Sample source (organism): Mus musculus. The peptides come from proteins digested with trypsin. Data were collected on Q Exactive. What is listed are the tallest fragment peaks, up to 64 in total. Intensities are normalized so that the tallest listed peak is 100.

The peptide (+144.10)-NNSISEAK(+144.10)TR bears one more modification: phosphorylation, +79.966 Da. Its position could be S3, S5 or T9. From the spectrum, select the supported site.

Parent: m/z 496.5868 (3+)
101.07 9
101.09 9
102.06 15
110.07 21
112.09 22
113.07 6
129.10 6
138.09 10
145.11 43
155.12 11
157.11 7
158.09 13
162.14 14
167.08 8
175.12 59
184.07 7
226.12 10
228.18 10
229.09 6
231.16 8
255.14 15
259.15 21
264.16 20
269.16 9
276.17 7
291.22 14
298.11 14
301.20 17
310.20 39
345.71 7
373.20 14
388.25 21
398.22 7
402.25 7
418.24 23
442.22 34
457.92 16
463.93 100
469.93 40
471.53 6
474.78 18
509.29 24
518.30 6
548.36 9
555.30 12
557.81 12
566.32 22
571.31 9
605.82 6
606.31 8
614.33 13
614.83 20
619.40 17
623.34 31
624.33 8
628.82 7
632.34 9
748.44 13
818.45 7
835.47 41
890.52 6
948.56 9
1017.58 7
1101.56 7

The site that agrees with y6++ at 418.24, y7++ at 474.78 and y6 at 835.47 is S3 and not S5. With the modification on S3 there is a fit to y4++ at 310.20, y6++ at 418.24 and y6 at 835.47; with it on T9 there is not. The modification is on S3: (+144.10)-NNS(+79.97)ISEAK(+144.10)TR.

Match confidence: very high
Assigned peaks: y1 (175.12) | y2 (276.17) | y3 (548.36) | y4 (619.40) | y4++ (310.20) | y5 (748.44) | y6 (835.47) | y6++ (418.24) | y7 (948.56) | y7++ (474.78) | b1 (259.15) | b2 (373.20) | y1-H2O (157.11) | y1-NH3 (158.09) | y4-H2O++ (301.20) | y6-NH3 (818.45) | y8-H3PO4 (1017.58) | y8-H3PO4++ (509.29) | y9-H3PO4++ (566.32) | b3-H3PO4 (442.22) | b4-H3PO4 (555.30) | b8-H3PO4++ (557.81) | a1 (231.16) | precursor-H3PO4+++ (463.93) | E immonium (102.06) | R-NH3 immonium (112.09) | cleaved tag (145.11)